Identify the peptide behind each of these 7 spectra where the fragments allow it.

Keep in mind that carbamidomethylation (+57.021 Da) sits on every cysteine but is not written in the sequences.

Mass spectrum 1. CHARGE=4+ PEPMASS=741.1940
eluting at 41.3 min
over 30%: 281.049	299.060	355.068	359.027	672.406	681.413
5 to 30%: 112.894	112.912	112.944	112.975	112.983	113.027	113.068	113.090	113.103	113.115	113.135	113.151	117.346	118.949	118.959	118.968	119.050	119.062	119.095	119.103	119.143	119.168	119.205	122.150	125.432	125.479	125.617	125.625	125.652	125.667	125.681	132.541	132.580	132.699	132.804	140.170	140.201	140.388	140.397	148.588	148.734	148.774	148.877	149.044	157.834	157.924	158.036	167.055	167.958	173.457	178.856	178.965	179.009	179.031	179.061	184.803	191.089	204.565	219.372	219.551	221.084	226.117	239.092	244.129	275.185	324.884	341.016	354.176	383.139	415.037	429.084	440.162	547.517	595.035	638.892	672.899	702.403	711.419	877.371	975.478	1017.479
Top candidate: no confident match
Precursor neutral mass: 2960.747 Da

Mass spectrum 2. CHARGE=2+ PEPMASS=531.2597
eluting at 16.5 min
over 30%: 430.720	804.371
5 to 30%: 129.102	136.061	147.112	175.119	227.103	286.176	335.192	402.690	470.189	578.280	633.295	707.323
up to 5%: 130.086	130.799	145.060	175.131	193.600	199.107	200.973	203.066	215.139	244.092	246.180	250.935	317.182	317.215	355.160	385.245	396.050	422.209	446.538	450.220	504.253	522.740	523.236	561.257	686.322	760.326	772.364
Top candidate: SGLPEQDTSK (99%)
Precursor neutral mass: 1060.505 Da
Marked peaks: 129.102 y1-H2O+, 130.086 y1-NH3+, 145.060 b2+, 147.112 y1+, 317.182 y3-H2O+, 335.192 y3+, 355.160 PEQ internal, 402.690 y7++, 450.220 y4+, 470.189 PEQD internal, 522.740 p-NH3++, 561.257 y5-NH3+, 578.280 y5+, 707.323 y6+, 804.371 y7+

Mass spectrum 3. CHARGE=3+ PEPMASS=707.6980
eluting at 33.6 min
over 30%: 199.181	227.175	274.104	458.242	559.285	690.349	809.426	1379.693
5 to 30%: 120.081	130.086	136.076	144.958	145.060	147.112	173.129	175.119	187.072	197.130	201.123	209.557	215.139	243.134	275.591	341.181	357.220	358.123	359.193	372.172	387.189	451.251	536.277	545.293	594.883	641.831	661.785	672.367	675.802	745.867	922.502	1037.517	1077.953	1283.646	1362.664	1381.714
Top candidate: ILSGEIEPSTGDIHITPGER (99%)
Precursor neutral mass: 2120.072 Da
Marked peaks: 145.060 SG internal, 173.129 LS-CO internal, 175.119 y1+, 187.072 GE internal, 197.130 IT-H2O internal, 199.181 a2+, 201.123 LS internal, 215.139 IT internal, 227.175 b2+, 243.134 EI internal, 274.104 SGE internal, 387.189 LSGE internal, 559.285 y5+, 672.367 y6+, 690.349 y13++, 745.867 y14-H2O++, 809.426 y7+, 922.502 y8+, 1362.664 y13-NH3+, 1379.693 y13+

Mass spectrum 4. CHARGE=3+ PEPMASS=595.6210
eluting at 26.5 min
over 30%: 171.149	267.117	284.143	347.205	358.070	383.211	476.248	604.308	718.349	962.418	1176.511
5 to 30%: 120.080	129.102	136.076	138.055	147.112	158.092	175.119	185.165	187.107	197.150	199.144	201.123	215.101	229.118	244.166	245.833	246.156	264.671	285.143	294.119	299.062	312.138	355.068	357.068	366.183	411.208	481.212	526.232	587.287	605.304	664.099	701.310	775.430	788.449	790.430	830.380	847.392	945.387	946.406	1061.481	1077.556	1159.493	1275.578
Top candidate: not identified
Precursor neutral mass: 1783.841 Da

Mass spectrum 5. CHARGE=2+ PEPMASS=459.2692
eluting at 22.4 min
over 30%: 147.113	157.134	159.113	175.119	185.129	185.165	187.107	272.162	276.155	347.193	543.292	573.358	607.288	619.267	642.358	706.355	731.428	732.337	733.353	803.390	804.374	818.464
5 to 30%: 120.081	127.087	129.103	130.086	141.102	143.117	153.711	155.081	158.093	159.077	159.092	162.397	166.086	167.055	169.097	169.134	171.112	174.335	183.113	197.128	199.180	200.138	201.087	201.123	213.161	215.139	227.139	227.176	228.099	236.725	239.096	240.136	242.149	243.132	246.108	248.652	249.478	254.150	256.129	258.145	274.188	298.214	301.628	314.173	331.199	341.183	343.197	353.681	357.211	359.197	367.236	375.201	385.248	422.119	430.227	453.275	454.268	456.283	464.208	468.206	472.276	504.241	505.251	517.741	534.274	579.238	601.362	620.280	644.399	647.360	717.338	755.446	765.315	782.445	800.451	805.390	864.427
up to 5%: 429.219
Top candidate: VSSALIAEK (98%)
Precursor neutral mass: 916.524 Da
Marked peaks: 129.103 y1-H2O+, 130.086 y1-NH3+, 147.113 y1+, 159.113 a2+, 169.097 b2-H2O+, 187.107 b2+, 228.099 SSA-H2O internal, 246.108 SSA internal, 254.150 SAL-H2O internal, 256.129 b3-H2O+, 258.145 y2-H2O+, 272.162 SAL internal, 276.155 y2+, 298.214 ALI internal, 314.173 IAE internal, 347.193 y3+, 357.211 y7-H2O++, 573.358 y5+, 644.399 y6+, 731.428 y7+, 800.451 y8-H2O+, 818.464 y8+

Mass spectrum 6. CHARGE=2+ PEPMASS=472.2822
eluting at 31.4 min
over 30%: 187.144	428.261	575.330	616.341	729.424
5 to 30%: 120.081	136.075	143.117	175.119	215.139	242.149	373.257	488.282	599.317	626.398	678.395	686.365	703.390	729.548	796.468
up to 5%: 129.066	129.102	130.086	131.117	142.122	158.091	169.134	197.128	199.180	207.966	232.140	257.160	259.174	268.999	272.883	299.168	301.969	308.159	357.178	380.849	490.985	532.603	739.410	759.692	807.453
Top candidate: TIIQDVVR (90%)
Precursor neutral mass: 942.550 Da
Marked peaks: 158.091 y1-NH3+, 175.119 y1+, 187.144 a2+, 197.128 b2-H2O+, 215.139 b2+, 242.149 IQ internal, 257.160 y2-NH3+, 357.178 IQD internal, 373.257 y3+, 488.282 y4+, 599.317 y5-NH3+, 616.341 y5+, 729.424 y6+

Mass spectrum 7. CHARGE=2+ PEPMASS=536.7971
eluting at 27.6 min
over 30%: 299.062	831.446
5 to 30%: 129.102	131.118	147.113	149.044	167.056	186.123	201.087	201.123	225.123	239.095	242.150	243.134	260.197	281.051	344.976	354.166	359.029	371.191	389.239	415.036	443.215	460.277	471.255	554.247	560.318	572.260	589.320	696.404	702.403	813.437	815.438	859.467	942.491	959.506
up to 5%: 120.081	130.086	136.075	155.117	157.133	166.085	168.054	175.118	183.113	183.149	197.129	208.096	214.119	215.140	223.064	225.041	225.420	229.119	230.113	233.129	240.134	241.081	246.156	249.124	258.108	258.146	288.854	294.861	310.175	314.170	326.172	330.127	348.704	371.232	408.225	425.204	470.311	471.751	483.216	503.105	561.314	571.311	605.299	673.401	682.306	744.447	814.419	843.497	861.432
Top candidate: IQELEAELK (99%)
Precursor neutral mass: 1071.580 Da
Marked peaks: 129.102 y1-H2O+, 130.086 y1-NH3+, 147.113 y1+, 225.123 b2-NH3+, 242.150 b2+, 260.197 y2+, 314.170 LEA internal, 330.127 EAE internal, 354.166 b3-NH3+, 371.191 b3+, 371.232 y3-H2O+, 389.239 y3+, 443.215 ELEA internal, 460.277 y4+, 471.255 y8-H2O++, 571.311 y5-H2O+, 589.320 y5+, 702.403 y6+, 813.437 y7-H2O+, 814.419 y7-NH3+, 831.446 y7+, 959.506 y8+

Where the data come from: The peptides come from proteins digested with trypsin. Acquisition details: instrument Q Exactive HF, fragmentation HCD.